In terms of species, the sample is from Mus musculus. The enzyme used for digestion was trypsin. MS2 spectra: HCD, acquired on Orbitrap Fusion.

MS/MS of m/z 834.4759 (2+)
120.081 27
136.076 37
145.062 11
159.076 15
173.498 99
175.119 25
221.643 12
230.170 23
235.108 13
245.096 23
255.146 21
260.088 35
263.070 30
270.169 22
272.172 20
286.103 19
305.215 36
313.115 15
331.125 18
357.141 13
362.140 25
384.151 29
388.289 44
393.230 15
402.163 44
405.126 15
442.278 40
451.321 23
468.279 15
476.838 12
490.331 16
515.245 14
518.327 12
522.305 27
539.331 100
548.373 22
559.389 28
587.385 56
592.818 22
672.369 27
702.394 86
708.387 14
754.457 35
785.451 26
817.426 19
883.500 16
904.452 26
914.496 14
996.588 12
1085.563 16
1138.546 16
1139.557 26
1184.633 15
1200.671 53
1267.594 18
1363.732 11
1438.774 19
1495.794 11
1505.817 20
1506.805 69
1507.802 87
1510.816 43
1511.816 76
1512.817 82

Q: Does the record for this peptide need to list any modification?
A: Yes, this peptide carries a TMTpro tag on the N-terminus.

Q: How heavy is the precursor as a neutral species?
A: 1666.937 Da, the result of (m/z minus 1.00728) times 2.

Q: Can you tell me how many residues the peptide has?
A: It has 12 residues.

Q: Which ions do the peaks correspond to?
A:
* 175.119 = y1 +R
* 272.172 = y2 +P
* 754.457 = y7
* 883.500 = y8 +E
* 996.588 = y9 +I
* 1200.671 = y11 +GF
* 468.279 = b1 +[TMTpro]-Y
* 672.369 = b3 +GF
* 785.451 = b4 +I
* 914.496 = b5 +E
* 1085.563 = b7 +GN
* 1184.633 = b8 +V
* 255.146 = y2-NH3
* 120.081 = immonium F
* 136.076 = immonium Y
* 305.215 = whole tag

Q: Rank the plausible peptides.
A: [TMTpro]-YGFIEGNVVIPR, 99%

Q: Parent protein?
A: CD44 antigen (Cd44, P15379), residues 81 to 92.

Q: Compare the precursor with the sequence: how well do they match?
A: theoretical_mz=834.4756; error=+0.3 ppm.

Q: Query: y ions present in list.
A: y1, y2, y7, y8, y9 and y11.